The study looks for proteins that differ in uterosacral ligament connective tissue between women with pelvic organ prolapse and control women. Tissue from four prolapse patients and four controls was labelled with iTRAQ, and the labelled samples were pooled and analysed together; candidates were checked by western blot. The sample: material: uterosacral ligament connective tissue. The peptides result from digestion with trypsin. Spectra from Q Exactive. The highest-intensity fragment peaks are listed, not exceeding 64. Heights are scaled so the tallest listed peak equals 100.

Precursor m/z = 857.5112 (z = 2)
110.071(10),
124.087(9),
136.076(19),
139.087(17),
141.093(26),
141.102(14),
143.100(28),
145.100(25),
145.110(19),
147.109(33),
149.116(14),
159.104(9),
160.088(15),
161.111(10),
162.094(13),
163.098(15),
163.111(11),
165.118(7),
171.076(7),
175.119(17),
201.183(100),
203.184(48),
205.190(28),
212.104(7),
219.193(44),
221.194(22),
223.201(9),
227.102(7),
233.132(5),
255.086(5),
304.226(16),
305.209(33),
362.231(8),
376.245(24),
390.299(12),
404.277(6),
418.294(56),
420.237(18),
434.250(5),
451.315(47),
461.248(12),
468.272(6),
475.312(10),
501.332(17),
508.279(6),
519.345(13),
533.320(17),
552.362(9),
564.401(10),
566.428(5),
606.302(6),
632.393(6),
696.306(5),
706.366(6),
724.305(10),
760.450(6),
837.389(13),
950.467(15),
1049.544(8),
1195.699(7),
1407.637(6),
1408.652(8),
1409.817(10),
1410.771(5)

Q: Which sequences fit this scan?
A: [+304.2054]-LTPEYLELK[+304.2054] [0.95]

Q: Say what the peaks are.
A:
ion	m/z
imm Y	136.08
a1	390.30
b1	418.29
y1	451.32
b2-H2O	501.33
b2	519.35
y2	564.40
y7	1195.70

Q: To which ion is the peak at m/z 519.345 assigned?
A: The ion observed at m/z 519.345 is b2. It represents the first 2 residues (LT), charge 1+.

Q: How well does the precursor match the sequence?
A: Since the calculated m/z is 857.5160, the error works out to -5.6 ppm.